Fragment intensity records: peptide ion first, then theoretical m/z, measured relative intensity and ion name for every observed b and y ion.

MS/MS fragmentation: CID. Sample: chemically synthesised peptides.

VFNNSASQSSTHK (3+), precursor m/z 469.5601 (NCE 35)
247.144 28 b2
344.175 1 y6++
361.187 4 b3
385.219 1 y3
387.691 5 y7++
475.230 1 b4
523.747 10 y10++
559.283 8 y5
580.768 100 y11++
630.784 2 b12++
633.299 1 b6
654.302 86 y12++
687.342 2 y6
774.374 6 y7
845.411 3 y8
932.443 2 y9

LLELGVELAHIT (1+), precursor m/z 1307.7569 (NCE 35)
554.330 1 y5
683.372 2 y6
754.435 2 b7
839.462 4 y8
867.519 3 b8
938.556 13 b9
952.546 4 y9
1075.615 56 b10
1081.589 2 y10
1188.699 100 b11

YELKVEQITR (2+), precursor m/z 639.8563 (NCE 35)
276.167 5 y2
293.113 30 b2
389.251 4 y3
406.197 9 b3
437.261 16 y7++
493.803 100 y8++
517.309 20 y4
534.292 6 b4
558.325 5 y9++
633.361 12 b5
646.352 39 y5
745.420 98 y6
762.403 6 b6
873.515 33 y7
890.462 2 b7
986.599 21 y8
1003.546 3 b8
1104.594 3 b9